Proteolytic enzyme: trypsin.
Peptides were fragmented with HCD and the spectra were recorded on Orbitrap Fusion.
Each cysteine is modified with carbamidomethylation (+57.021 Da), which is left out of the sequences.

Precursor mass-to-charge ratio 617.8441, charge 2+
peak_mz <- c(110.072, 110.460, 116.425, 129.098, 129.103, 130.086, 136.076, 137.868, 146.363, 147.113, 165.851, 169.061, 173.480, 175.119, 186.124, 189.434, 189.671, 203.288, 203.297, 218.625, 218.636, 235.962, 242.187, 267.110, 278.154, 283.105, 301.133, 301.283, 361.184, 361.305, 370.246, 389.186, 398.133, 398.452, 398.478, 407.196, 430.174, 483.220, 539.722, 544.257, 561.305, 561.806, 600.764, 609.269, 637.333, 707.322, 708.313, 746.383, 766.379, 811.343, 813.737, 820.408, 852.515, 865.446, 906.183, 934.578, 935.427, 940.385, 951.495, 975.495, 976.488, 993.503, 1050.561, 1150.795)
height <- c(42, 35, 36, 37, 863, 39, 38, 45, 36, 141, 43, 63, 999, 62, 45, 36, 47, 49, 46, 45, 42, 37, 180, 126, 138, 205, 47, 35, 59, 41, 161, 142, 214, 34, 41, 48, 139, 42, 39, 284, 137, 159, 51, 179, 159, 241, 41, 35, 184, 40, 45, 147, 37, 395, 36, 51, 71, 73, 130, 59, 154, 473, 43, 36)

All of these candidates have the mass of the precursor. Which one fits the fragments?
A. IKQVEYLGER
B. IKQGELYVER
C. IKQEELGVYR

A (IKQVEYLGER). Totals of matched b and y ions: 9 for A, 6 for B and 6 for C.

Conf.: 99%
What each peak is: 136.076 [immonium Y], 175.119 [y1], 242.187 [b2], 361.184 [y3], 370.246 [b3], 561.305 [y9 2+], 561.806 [y9 2+ M+1], 637.333 [y5], 766.379 [y6], 865.446 [y7], 975.495 [y8-H2O], 993.503 [y8]
Looks chimeric with: EGNDLYHEMK/2 at m/z 618.27, with 147.113 [y1], 278.154 [y2], 407.196 [y3], 544.257 [y4], 707.322 [y5], 820.408 [y6], 935.427 [y7]